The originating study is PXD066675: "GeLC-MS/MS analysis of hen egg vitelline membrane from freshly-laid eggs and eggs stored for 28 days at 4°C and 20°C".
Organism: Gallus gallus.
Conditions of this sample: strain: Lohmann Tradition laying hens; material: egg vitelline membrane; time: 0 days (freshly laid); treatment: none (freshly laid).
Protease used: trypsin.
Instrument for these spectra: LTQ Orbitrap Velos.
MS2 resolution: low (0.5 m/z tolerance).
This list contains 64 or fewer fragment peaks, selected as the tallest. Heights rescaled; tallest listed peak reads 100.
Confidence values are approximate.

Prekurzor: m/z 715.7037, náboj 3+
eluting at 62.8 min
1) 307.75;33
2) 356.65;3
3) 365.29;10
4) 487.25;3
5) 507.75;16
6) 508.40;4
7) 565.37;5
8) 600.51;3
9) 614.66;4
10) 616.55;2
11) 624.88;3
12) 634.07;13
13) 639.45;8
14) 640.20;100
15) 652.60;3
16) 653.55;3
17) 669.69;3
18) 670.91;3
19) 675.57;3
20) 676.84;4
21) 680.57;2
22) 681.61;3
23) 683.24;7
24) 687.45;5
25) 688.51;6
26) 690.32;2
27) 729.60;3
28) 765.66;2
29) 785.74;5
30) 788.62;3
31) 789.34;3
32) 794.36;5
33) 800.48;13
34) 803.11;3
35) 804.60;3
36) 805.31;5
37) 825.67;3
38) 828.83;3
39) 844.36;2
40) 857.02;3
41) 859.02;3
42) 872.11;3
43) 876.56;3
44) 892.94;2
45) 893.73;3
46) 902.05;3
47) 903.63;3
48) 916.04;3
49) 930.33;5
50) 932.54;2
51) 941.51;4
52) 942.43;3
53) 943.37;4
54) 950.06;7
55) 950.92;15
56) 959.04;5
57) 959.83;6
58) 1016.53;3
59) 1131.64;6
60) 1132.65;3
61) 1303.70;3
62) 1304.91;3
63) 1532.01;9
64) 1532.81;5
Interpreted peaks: 307.75 is y5^2, 365.29 is y6^2, 507.75 is y9^2, 565.37 is y10^2, 803.11 is y14^2, 688.51 is b6, 1016.53 is b9, 1131.64 is b10, 1303.70 is b12, 652.60 is b12^2, 1532.01 is b14, 825.67 is y7-17, 950.92 is y17-17^2, 634.07 is y17-18^3, 1132.65 is b10+i, 1532.81 is b14+i
Peptide call: VEPSQFGRDDTALN[+0.9840]GIRLR
Estimated confidence: probable
Elemental formula: C91H149N29O31 | Calculated mass: 2144.0974 Da | Backbone bonds with an ion: 7 of 18 | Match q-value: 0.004 | Protein match: Vitelline membrane outer layer protein 1 (VMO1, P41366) | Precursor neutral mass: 2144.089 Da | Order not shown by the fragments: V1-Q5, G7-D9, T11-A12, G15-R19